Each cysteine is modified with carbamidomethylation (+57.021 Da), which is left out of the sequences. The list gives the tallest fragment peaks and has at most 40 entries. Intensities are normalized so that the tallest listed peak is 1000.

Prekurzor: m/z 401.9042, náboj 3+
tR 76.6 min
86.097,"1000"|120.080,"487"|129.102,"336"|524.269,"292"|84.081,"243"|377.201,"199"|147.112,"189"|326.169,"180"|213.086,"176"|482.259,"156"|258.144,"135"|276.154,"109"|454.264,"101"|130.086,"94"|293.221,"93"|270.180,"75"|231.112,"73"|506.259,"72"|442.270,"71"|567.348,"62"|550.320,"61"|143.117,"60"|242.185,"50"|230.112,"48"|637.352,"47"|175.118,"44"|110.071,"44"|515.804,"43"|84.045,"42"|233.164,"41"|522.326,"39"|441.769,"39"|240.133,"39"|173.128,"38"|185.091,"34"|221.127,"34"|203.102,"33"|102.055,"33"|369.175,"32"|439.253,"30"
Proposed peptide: LKPDLLFTEK [0.99]
PTMs: none
Molecular formula: C57H94N12O16
Calculated mass: 1202.6911 Da
Precursor error: -0.3 ppm
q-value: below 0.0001
Protein match: T-complex protein 1 subunit gamma (CCT3, A0A671URF2)
Measured neutral mass: 1202.691 Da
Residues the ladder does not order: L1-K2, P3-D4
Annotated peaks: 86.097 is imm(L/I); 120.080 is imm(F); 129.102 is y1-H2O; 524.269 is y4; 84.081 is imm(K-NH3); 377.201 is y3; 147.112 is y1; 326.169 is internal PDL; 213.086 is internal PD; 258.144 is y2-H2O; 276.154 is y2; 454.264 is b4; 130.086 is y1-NH3; 506.259 is y4-H2O; 567.348 is b5; 550.320 is b5-NH3; 242.185 is b2; 637.352 is y5; 84.045 is imm(E-H2O); 185.091 is internal PD-CO; 102.055 is imm(E); 439.253 is internal PDLL

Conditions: The origin of the sample is Sparus aurata. The digesting enzyme was trypsin. Source instrument: Q Exactive.